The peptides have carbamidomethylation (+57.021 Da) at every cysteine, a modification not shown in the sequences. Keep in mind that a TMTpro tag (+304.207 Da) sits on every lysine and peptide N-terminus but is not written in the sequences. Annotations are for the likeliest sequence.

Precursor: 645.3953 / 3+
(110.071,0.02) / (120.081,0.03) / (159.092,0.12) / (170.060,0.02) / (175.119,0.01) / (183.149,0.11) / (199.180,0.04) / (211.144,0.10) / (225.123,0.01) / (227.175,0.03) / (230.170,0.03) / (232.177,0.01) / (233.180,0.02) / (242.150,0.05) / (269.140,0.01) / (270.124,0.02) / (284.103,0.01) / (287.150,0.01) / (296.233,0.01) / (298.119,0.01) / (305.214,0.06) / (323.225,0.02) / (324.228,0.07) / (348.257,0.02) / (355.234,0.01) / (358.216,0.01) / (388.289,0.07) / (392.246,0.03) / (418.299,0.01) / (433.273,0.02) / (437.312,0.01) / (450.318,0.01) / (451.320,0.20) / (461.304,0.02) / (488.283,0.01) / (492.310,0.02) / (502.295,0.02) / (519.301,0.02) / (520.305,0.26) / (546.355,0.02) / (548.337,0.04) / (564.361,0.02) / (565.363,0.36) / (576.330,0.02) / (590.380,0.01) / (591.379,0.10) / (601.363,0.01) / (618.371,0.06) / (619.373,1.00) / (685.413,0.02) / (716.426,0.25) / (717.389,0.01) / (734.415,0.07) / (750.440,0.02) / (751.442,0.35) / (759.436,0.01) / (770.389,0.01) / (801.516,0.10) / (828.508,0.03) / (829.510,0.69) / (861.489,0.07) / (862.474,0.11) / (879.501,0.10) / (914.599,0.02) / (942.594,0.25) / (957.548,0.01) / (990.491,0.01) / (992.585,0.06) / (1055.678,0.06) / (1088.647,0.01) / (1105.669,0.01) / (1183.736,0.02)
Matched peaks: immonium W at 159.092; internal PI-CO at 183.149; internal II-CO at 199.180; internal PI at 211.144; internal II at 227.175; internal LQ at 242.150; whole tag at 305.214; internal PII at 324.228; internal ILQ at 355.234; b1 at 392.246; internal PIIL at 437.312; y1 at 451.320; y5-NH3²⁺ at 488.283; a2 at 492.310; b2-H2O at 502.295; b2 at 520.305; y2-NH3 at 548.337; y2 at 565.363; a3 at 591.379; b3-H2O at 601.363; b3 at 619.373; b4 at 716.426; y3-NH3 at 734.415; y3 at 751.442; a5 at 801.516; b5 at 829.510; y4-H2O at 861.489; y4-NH3 at 862.474; y4 at 879.501; a6 at 914.599; b6 at 942.594; y5 at 992.585; b7 at 1055.678; y6-NH3 at 1088.647; y6 at 1105.669; b8 at 1183.736
Best match: SQVPIILQWNK (high)
Molecular formula: C78[13C]14H150N18[15N]4O22
Calculated mass: 1933.1646 Da
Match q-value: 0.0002
Neutral mass: 1933.164 Da
Order not shown by the fragments: none

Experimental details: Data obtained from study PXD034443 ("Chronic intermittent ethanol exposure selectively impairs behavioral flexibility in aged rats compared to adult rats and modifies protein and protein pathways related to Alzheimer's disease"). organism=Rattus norvegicus. Sample conditions: material: hippocampus; time: aged (70 weeks old at start); tmt mix: ethanol gavage and water gavage rats; fraction: 21. The proteins had been digested by trypsin. Spectra were acquired on Q Exactive HF.